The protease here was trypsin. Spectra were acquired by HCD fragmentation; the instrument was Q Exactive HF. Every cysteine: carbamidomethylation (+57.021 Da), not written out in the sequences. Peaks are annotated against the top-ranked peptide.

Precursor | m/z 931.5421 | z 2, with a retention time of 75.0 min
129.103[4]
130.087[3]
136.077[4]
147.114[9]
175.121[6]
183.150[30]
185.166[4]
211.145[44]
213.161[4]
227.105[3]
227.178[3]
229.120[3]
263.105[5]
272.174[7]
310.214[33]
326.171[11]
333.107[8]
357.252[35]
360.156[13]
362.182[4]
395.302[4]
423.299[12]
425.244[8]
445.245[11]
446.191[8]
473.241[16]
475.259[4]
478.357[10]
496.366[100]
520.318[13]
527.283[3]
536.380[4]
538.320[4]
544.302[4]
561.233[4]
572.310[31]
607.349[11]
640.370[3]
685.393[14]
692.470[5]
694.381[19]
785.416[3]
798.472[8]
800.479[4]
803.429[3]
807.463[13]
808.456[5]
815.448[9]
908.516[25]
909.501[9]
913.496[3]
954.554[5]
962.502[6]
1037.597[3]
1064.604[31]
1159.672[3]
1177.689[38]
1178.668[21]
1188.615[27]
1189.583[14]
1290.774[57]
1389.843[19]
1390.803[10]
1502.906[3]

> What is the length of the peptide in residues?
The peptide has 16 residues.

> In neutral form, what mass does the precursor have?
1861.070 Da [(m/z − 1.00728) × 2].

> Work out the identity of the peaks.
ion	m/z
y1+ +K	147.114
y3+ +PI	357.252
y4+ +Y	520.318
y5+ +S	607.349
y6+ +S	694.381
y7+ +L	807.463
y8+ +T	908.516
y9+ +K(fo)	1064.604
y10+ +L	1177.689
y11+ +I	1290.774
y12+ +V	1389.843
y13+ +L	1502.906
b2+ +FD	263.105
b3+ +P	360.156
b4+ +L	473.241
b5+ +V	572.310
b6+ +I	685.393
b7+ +L	798.472
y1-H2O+	129.103
y1-NH3+	130.087
y10-H2O+	1159.672
b9-H2O+	1037.597
a4+	445.245
internal PL-CO	183.150
internal LV-CO	185.166
internal PL	211.145
internal LV	213.161
internal IL	227.178
internal PLV	310.214
internal DPL	326.171
internal PLVI	423.299
internal DPLV	425.244
internal PLVIL	536.380
internal PLVILK(fo)	692.470
imm(Y)	136.077

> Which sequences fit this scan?
  FDPLVILK(fo)TLSSYPIK | fairly high

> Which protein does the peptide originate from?
Acyl-coenzyme A synthetase ACSM2A, mitochondrial (ACSM2A, Q08AH3), residues 291 to 306; number of other genes with the same peptide: 1.